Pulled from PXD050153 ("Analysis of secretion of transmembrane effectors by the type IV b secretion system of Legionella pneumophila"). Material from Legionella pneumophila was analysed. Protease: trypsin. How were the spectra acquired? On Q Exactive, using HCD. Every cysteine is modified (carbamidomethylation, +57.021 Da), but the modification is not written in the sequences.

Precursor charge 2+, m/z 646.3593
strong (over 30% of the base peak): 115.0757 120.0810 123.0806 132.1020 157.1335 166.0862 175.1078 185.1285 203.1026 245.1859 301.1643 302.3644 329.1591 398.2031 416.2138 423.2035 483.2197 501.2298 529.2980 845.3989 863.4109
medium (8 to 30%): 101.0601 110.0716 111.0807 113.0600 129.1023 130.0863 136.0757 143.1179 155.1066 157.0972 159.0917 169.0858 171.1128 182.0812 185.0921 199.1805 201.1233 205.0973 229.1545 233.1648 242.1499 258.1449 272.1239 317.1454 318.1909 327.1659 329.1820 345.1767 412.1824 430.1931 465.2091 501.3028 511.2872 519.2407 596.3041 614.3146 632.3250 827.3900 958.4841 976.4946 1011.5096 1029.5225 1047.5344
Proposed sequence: TTSSAAISSGLALL [0.99]
Mods: none; Elemental formula: C55H98N14O21; Mass error: +0.7 ppm; Explained intensity: 37%; Cleavages seen: 7 of 13; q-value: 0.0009; Protein match: Septum site-determining protein MinD (minD, A0A2S6EY78); Residues: 17-30; Neutral mass: 1290.704 Da; Termini: one end was not made by the enzyme
Fragment ions:
- 132.1020: y1
- 175.1078: a2
- 185.0921: b2-H2O
- 203.1026: b2
- 242.1499: int(GLA)
- 245.1859: y2
- 258.1449: int(SGL)
- 272.1239: b3-H2O
- 317.1454: int(SSAA)
- 329.1820: int(SGLA)
- 345.1767: int(ISSG)
- 430.1931: b5-H2O
- 501.2298: b6-H2O
- 519.2407: b6
- 614.3146: b7-H2O
- 632.3250: b7
- 845.3989: b10-H2O
- 863.4109: b10
- 958.4841: b11-H2O
- 976.4946: b11
- 1029.5225: b12-H2O
- 1047.5344: b12